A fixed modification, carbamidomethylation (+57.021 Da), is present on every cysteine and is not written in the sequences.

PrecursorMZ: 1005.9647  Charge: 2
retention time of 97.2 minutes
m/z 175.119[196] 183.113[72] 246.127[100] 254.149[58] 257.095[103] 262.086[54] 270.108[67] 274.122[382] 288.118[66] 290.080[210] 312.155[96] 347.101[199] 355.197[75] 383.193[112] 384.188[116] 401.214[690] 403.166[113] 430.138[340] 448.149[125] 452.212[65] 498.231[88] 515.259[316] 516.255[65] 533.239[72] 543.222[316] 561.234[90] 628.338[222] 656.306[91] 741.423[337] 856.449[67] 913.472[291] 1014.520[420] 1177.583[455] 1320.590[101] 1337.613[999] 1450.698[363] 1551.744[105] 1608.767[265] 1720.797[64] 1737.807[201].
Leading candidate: ICEGTICYTGDILNPER
How sure: 99%
PTMs: only the fixed ones
Formula: C84H135N23O30S2
Error: -1.9 ppm
Share of listed intensity explained: 88%
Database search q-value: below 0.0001
From protein: Pyruvate carboxylase (pyc, Q5LU87)
Protein positions: 668-684
Organism: Ruegeria pomeroyi
Observed mass: 2009.915 Da
Order taken from the database: I1-C2, P15-E16
Assigned peaks:
1337.613 y11
401.214 y3
1177.583 y10
1014.520 y9
274.122 b2
1450.698 y12
741.423 y6
515.259 y4
543.222 b5-H2O
913.472 y8
1608.767 y14
628.338 y5
290.080 internal CE
1737.807 y15
347.101 internal CEG
175.119 y1
448.149 internal CEGT
384.188 y3-NH3
403.166 b3
1551.744 y13
1320.590 y11-NH3
246.127 a2
656.306 b6-H2O
561.234 b5
498.231 y4-NH3
533.239 a5
270.108 internal EGT-H2O
856.449 y7
288.118 internal EGT
1720.797 y15-NH3
262.086 internal CE-CO

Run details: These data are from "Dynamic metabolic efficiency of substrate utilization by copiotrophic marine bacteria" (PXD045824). Species listed for the study: Alteromonas macleodii and Ruegeria pomeroyi DSS-3. Sample details: strain: DSS-3; material: cells; medium: acetate. Enzyme: trypsin. For these measurements the instrument was Orbitrap Fusion.